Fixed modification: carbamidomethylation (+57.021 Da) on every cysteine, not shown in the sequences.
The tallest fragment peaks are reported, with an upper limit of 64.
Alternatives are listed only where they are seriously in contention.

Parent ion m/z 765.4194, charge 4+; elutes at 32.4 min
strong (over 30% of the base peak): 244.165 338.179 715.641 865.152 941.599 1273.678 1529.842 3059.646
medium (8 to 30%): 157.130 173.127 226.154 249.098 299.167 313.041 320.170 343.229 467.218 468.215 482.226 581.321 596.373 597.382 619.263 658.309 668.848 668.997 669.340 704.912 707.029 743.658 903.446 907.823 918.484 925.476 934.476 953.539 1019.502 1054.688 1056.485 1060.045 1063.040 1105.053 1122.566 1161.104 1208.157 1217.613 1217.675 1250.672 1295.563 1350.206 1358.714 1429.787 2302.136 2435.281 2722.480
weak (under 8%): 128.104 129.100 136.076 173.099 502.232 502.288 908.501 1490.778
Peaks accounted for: a2+ at 173.13, y2-H2O+ at 226.15, y2+ at 244.17, b3-H2O+ at 320.17, b3+ at 338.18, y3+ at 343.23, b4+ at 467.22, int(PEQF) at 502.23, y11++ at 596.37, b11++ at 668.85, b17+++ at 669.00, y26++++ at 743.66, y24+++ at 907.82, b16-H2O++ at 925.48, b16++ at 934.48, y9+ at 941.60, y10+ at 1054.69, b22++ at 1273.68, b24-NH3++ at 1350.21, b24++ at 1358.71, y25++ at 1429.79, b20-H2O+ at 2302.14
Plausible peptides:
  SLHEIVRPEQFVTDSEHLTTILVAVPK | 90%
Chemical formula: C138H224N36O42 | Monoisotopic mass: 3057.6499 Da | Matched intensity: 42% | Bonds covered: 11 of 26 | Precursor neutral mass: 3057.648 Da | Residues the ladder does not order: I5-F11, V12-E16, T19-L22, V23-A24, P26-K27

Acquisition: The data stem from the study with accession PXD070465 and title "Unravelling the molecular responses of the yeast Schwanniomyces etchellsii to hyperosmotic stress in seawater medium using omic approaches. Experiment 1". Cells lysed, protein cleaned on 1D SDS-PAGE gel, trypsin digestion; nanoLC C18, 45 min gradient, TripleTOF 6600plus in SWATH mode, spectral library from gel slices. Conditions of this sample: organism: Schwanniomyces etchellsii; strain: CECT 11406; material: yeast cells. The sample was digested using trypsin. Data acquired on TripleTOF 6600+.